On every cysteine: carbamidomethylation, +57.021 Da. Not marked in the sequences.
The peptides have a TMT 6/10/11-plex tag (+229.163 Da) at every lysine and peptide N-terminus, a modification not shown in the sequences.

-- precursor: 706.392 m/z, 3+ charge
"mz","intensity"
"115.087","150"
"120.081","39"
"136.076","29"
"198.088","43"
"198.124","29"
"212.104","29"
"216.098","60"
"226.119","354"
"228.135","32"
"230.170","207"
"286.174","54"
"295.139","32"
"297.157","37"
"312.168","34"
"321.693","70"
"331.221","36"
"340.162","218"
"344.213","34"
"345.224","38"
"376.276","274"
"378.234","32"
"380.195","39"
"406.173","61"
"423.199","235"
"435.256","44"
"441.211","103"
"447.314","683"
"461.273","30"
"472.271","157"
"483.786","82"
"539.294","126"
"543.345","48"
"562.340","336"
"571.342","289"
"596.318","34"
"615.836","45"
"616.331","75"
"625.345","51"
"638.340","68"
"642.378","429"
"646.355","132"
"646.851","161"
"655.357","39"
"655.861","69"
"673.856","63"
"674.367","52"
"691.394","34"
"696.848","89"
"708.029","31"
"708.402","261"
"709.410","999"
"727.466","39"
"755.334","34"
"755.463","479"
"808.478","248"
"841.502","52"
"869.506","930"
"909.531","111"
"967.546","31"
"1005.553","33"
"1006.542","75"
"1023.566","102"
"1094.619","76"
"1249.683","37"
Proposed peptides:
1. NQVALNPQNTVFDAK (confidence 0.99)
Calculated mass: 2116.1682 Da
Intensity explained: 74%
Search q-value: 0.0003
Measured neutral mass: 2116.154 Da
Residues the ladder does not order: P7-Q8
Peak labels: 120.081 [F immonium] | 198.088 [NT-H2O internal] | 198.124 [PQ-CO internal] | 212.104 [NP internal] | 216.098 [NT internal] | 226.119 [PQ internal] | 228.135 [QV internal] | 230.170 [tag ion] | 340.162 [NPQ internal] | 344.213 [b1] | 376.276 [y1] | 441.211 [PQNT internal] | 447.314 [y2] | 472.271 [b2] | 543.345 [a3] | 562.340 [y3] | 571.342 [b3] | 615.836 [y9-H2O^2] | 616.331 [y9-NH3^2] | 642.378 [b4] | 691.394 [y4-H2O] | 709.410 [y4] | 727.466 [a5] | 755.463 [b5] | 808.478 [y5] | 869.506 [b6] | 909.531 [y6] | 1005.553 [y7-H2O] | 1006.542 [y7-NH3] | 1023.566 [y7] | 1094.619 [b8]

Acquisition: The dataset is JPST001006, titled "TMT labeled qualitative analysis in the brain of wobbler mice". Source organism: Mus musculus. The study compares brain proteomes of wobbler mice, a model of amyotrophic lateral sclerosis (ALS), with wild-type littermates. Samples were TMT-labelled, pooled and fractionated at high pH; each run is one fraction of the pooled mixture. Conditions of this sample: material: brain; tmt mix: wobbler and wild type; fraction: 12. The proteins were cleaved with trypsin. Run on Q Exactive.